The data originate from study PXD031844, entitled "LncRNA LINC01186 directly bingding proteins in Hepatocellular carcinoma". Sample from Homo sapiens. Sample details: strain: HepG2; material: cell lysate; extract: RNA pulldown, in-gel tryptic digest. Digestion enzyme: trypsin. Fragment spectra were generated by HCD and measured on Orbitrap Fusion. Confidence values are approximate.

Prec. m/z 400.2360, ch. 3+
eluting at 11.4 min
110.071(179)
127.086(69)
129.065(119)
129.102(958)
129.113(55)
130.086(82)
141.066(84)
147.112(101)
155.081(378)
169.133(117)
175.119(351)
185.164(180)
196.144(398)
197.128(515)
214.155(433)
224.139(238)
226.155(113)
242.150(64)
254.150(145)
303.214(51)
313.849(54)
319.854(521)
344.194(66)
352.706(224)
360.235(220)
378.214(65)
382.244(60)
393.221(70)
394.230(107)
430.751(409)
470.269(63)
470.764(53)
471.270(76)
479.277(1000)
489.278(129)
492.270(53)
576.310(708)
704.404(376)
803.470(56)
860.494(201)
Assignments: 479.277 [y9++]; 576.310 [y5]; 319.854 [y9+++]; 214.155 [a2]; 430.751 [y8++]; 155.081 [int. PG]; 704.404 [y6]; 175.119 [y1]; 224.139 [b2-H2O]; 352.706 [y6++]; 360.235 [y3]; 860.494 [y8]; 254.150 [int. PGV]; 489.278 [y4]; 394.230 [p-H2O+++]; 471.270 [y4-H2O]; 127.086 [int. PG-CO]; 344.194 [y6-NH3++]; 378.214 [b4-H2O]; 242.150 [b2]; 470.269 [y9-H2O++]; 382.244 [int. PGVK]; 803.470 [y7]; 129.113 [imm R]; 470.764 [y9-NH3++]; 303.214 [y2]
Assignment: QLPGVKSEGKR
Confidence in the match: 99%
Lower-ranked matches: -
Modifications: none; Formula: C51H91N17O16; Calculated monoisotopic mass: 1197.6830 Da; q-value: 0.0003; Measured neutral mass: 1197.686 Da; Order not shown by the fragments: Q1-L2